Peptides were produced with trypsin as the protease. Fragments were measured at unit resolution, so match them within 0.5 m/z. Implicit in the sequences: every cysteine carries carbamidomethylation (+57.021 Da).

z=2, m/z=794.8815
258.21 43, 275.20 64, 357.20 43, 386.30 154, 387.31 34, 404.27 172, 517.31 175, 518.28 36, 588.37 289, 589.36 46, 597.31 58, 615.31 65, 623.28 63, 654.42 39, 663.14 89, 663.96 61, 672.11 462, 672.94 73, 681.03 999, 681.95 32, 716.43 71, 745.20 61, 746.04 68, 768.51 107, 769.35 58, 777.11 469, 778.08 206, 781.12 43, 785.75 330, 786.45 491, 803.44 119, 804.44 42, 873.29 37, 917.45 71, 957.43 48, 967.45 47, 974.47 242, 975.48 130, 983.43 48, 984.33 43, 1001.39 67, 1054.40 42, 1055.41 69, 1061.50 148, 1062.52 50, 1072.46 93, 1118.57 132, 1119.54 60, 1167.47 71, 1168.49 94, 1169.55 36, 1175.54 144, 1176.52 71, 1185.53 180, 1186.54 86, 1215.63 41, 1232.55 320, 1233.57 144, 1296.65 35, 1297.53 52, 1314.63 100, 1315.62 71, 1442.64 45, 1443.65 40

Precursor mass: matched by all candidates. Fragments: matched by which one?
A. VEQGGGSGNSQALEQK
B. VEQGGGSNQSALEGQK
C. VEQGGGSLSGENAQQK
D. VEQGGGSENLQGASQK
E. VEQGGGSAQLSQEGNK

Result: A, VEQGGGSGNSQALEQK.

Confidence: very high
Fragment matches: 258.21 [y2-NH3], 275.20 [y2], 357.20 [b3], 386.30 [a4 or y3-H2O], 404.27 [y3], 517.31 [y4], 518.28 [y4 13C], 588.37 [y5], 589.36 [y5 13C], 597.31 [b7-H2O], 615.31 [b7], 654.42 [b8-H2O], 672.11 [b8 or y14-H2O++], 681.03 [y14++], 716.43 [y6], 785.75 [parent-H2O++], 803.44 [y7], 804.44 [y7 13C], 873.29 [b10], 917.45 [y8], 957.43 [y9-NH3], 974.47 [y9], 975.48 [y9 13C], 983.43 [b11-H2O], 1001.39 [b11], 1054.40 [b12-H2O], 1055.41 [b12-NH3], 1061.50 [y10], 1062.52 [y10 13C], 1072.46 [b12], 1118.57 [y11], 1119.54 [y11 13C], 1167.47 [b13-H2O], 1168.49 [b13-NH3], 1169.55 [b13-NH3 13C], 1175.54 [y12], 1176.52 [y12 13C], 1185.53 [b13], 1186.54 [b13 13C], 1215.63 [y13-NH3], 1232.55 [y13], 1233.57 [y13 13C], 1296.65 [b14-H2O], 1297.53 [b14-NH3], 1314.63 [b14], 1315.62 [b14 13C], 1442.64 [b15], 1443.65 [b15 13C]